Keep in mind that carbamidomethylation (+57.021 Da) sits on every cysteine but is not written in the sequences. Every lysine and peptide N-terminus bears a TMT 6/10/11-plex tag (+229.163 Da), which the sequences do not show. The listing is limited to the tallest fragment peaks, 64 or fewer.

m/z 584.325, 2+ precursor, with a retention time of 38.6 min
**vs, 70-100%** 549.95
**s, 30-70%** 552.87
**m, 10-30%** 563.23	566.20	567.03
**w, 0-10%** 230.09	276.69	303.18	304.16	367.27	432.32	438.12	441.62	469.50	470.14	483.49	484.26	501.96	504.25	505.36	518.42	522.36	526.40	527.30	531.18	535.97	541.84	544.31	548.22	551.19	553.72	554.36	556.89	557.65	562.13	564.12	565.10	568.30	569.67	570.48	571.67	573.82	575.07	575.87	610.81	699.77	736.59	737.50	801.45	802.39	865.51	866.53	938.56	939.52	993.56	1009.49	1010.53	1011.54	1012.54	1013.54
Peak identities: {"y3": 303.18, "y8": 801.45, "y8 isotope": 802.39, "b6": 865.51}
Interpretation: HGQLAEAGR [0.90]
Modifications: only the fixed ones
Chemical formula: C46[13C]4H83N16[15N]O15
Calculated mass: 1166.6359 Da
Matched intensity: 4%
Cleavages seen: 2 of 8
From protein: Probable E3 ubiquitin-protein ligase HERC1 (HERC1, Q15751)
Precursor neutral mass: 1166.635 Da
Order taken from the database: G2-E6, A7-R9

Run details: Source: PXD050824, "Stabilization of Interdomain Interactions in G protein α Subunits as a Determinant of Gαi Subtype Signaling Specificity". Sample organism: Homo sapiens. For digestion, trypsin was used. Instrument used: Orbitrap Fusion. Fragmentation used: CID. The fragment scans are low resolution (about ±0.5 m/z).